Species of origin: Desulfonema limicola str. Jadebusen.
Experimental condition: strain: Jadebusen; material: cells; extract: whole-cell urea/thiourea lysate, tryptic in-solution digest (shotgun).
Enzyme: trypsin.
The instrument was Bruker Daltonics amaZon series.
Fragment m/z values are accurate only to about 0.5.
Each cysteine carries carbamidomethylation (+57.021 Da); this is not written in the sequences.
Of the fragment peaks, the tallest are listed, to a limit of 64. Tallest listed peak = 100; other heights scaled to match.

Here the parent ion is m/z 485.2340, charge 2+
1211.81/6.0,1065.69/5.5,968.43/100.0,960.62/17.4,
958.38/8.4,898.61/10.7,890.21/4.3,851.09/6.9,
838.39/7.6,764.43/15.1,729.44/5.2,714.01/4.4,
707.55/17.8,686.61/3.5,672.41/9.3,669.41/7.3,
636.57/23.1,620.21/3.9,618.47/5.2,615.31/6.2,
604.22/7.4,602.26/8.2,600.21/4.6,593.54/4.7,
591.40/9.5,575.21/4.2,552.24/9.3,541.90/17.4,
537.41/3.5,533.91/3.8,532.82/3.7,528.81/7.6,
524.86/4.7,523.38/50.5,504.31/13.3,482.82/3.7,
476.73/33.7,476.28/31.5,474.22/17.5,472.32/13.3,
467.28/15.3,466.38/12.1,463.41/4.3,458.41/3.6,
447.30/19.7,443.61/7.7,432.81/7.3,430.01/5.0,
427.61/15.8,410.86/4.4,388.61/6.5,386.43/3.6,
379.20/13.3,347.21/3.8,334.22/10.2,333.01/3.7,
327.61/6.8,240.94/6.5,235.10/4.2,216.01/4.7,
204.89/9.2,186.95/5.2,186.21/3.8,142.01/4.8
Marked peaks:
b3: 334.22
y3: 379.20
b4: 447.30
y4: 466.38
precursor-H2O++: 476.73
b5: 504.31
y5: 523.38
b6: 591.40
y6-H2O: 618.47
y6: 636.57
ID: GFEIGSGFR
Certainty: 99%
Modifications: none; Chemical formula: C44H64N12O13; Mass error: -18.7 ppm; Bonds covered: 4 of 8; Protein: Chorismate synthase (aroC, A0A975BA47); Protein positions: 246-254; Neutral mass: 968.453 Da